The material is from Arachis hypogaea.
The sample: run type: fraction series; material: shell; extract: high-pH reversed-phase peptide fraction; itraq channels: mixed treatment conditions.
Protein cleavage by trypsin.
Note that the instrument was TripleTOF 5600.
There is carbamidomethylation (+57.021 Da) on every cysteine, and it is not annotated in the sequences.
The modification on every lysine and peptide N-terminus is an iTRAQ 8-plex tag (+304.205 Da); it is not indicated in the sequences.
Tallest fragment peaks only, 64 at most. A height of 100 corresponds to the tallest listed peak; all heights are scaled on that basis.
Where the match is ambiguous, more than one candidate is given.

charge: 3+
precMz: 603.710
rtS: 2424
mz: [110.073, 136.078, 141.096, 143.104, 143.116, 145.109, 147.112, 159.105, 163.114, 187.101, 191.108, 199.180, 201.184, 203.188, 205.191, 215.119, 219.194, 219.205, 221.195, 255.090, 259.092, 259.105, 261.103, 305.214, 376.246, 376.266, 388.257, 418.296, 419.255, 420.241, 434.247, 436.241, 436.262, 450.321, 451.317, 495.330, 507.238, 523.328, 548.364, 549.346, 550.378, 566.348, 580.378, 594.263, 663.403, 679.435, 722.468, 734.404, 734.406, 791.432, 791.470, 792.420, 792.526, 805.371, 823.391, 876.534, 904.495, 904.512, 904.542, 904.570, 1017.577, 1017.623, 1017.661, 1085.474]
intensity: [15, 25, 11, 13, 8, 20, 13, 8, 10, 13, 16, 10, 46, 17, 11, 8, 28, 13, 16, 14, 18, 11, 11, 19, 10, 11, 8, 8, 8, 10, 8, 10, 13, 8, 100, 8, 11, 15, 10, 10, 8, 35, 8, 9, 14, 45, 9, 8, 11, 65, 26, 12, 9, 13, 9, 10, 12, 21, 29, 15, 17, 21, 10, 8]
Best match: MINAGILIIDK [confident, 99%]
Explained intensity: 35%
Bond coverage: 9 of 10
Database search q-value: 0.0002
Peaks accounted for:
305.214  cleaved tag
388.257  y4-NH3++
436.262  b1
451.317  y1
549.346  b2
566.348  y2
679.435  y3
734.406  b4
791.432  b5
792.526  y4
876.534  a6
904.512  b6
1017.623  b7